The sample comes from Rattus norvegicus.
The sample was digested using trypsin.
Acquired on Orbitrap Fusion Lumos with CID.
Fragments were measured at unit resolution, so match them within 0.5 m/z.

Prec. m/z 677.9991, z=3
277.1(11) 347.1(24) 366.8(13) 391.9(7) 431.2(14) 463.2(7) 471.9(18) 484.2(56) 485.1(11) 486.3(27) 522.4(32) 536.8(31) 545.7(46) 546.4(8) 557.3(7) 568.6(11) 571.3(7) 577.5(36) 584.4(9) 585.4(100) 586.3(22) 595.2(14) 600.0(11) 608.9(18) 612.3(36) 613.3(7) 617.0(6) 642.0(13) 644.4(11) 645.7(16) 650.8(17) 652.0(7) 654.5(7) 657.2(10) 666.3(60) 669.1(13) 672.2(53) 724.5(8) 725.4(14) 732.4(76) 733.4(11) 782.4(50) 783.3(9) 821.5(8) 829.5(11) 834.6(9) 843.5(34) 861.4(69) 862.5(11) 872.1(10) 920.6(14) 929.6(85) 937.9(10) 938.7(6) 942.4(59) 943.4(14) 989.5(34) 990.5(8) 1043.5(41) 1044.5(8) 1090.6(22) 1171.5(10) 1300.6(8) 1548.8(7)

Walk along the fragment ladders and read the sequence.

Precursor: m/z 677.9991; charge: 3+; neutral mass: 2030.975 Da.

y ladder as read from the C-terminus, with water plus a proton (19.018) as the base:
y? 347.1: +328.1 = unidentified residues
y? 484.2: +137.1 = H
y? 612.3: +128.1 = Q
y? 725.4: +113.1 = L/I
y? 782.4: +57.0 = G
y? 942.4: +160.0 = C(+57.02)
y? 1043.5: +101.1 = T
y? 1171.5: +128.0 = Q
y? 1300.6: +129.1 = E
What is left from the last y ion to MH+: 731.4 = unidentified residues

The b series goes from the N-terminus, and its starting value is a proton (1.007):
b? 486.3: +485.3 = maybe Q + Q, after taking off the terminal +229.16
b? 585.4: +99.1 = V
b? 732.4: +147.0 = F
b? 861.4: +129.0 = E
b? 989.5: +128.1 = Q
b? 1090.6: +101.1 = T
b? 1548.8: +458.2 = a gap that may be K(+229.16) + T (this step gives no order)

That gives <485.3>VFEQTC[Carbamidomethyl]GLQH<328.1>; these steps do not settle the rest. Each L may be isoleucine.

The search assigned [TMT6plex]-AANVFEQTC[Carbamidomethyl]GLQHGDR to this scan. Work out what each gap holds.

[TMT6plex]-AAN accounts for the 485.3 gap (calc. 485.280).
GDR accounts for the 328.1 gap (calc. 328.150).
Calculated mass 2030.980 Da; observed 2030.975 Da.

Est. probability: 0.99
Explained peaks:
347.1	y3
366.8	b5²⁺
391.9	y7²⁺
431.2	b6²⁺
471.9	y8²⁺
484.2	y4
485.1	y4+i
486.3	b3
522.4	y9²⁺
536.8	b8-H2O²⁺
545.7	b8²⁺
557.3	a4
585.4	b4
595.2	y5-NH3
612.3	y5
613.3	y5+i
617.0	b9-H2O²⁺
642.0	y11-H2O²⁺
650.8	y11²⁺
654.5	b10²⁺
672.2	p-H2O³⁺
724.5	y12²⁺
725.4	y6
732.4	b5
733.4	b5+i
782.4	y7
783.3	y7+i
834.6	b13-H2O²⁺
843.5	b13²⁺ or b6-H2O
861.4	b6
862.5	b6+i
872.1	b14²⁺
920.6	b15-H2O²⁺
929.6	b15²⁺
942.4	y8
943.4	y8+i
989.5	b7
990.5	b7+i
1043.5	y9
1044.5	y9+i
1090.6	b8
1171.5	y10
1300.6	y11
1548.8	b12